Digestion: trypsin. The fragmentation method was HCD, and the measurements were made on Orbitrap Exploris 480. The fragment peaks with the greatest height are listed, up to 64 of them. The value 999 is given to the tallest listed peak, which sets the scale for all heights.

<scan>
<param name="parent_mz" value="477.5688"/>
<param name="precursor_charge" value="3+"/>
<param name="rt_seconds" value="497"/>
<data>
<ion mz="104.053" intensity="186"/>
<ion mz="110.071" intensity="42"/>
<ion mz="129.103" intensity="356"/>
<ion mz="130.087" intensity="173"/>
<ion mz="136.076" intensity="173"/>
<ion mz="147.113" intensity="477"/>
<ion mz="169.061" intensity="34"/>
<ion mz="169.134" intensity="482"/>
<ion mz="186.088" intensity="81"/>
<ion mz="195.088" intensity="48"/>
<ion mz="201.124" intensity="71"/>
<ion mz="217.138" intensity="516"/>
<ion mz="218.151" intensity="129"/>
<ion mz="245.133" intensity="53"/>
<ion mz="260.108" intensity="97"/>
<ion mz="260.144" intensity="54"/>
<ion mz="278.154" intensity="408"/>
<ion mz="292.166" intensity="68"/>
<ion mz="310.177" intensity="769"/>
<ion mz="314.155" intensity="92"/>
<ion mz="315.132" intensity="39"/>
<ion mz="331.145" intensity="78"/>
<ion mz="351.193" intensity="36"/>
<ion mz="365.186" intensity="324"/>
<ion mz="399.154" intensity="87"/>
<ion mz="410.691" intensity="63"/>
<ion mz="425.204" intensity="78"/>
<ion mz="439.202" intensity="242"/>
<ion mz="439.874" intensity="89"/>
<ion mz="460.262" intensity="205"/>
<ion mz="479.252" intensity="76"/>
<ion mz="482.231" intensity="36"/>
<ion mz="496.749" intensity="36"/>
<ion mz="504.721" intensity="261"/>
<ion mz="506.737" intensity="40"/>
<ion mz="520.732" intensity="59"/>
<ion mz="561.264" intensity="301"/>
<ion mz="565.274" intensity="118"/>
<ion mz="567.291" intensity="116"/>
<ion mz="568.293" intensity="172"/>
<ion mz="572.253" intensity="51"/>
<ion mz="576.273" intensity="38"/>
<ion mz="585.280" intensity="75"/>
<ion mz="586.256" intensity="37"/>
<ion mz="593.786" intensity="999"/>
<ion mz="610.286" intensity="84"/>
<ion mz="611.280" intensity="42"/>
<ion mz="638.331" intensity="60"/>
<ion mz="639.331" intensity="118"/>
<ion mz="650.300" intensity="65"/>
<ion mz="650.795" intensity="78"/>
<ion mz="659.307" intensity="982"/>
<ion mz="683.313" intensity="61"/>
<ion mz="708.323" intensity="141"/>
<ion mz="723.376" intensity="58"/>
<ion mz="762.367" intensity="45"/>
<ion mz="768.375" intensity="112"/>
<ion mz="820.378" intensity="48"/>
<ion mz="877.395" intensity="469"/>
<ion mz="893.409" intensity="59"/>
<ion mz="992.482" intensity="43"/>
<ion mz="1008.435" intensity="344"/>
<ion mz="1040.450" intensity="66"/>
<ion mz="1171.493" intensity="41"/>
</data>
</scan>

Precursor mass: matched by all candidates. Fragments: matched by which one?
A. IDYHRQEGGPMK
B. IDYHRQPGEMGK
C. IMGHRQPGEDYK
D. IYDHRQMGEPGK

C
Per candidate, the matched b and y ions number 3 for A, 2 for B, 12 for C and 2 for D.

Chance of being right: 0.99
Labelled peaks: imm. M 104.053; imm. H 110.071; y(1)-18 129.103; y(1)-17 130.087; imm. Y 136.076; y(1) 147.113; int GH 195.088; a(2) 217.138; b(2) 245.133; y(2)-18 292.166; y(2) 310.177; int PGED 399.154; y(3) 425.204; y(11)^3 439.874; int GHRQ 479.252; int MGHR 482.231; y(8)^2 496.749; b(10)^2 561.264; y(9)^2 565.274; y(10)^2 593.786; y(11)-18^2 650.300; y(11)-17^2 650.795; y(11)^2 659.307; y(6) 708.323; b(6) 723.376; y(8) 992.482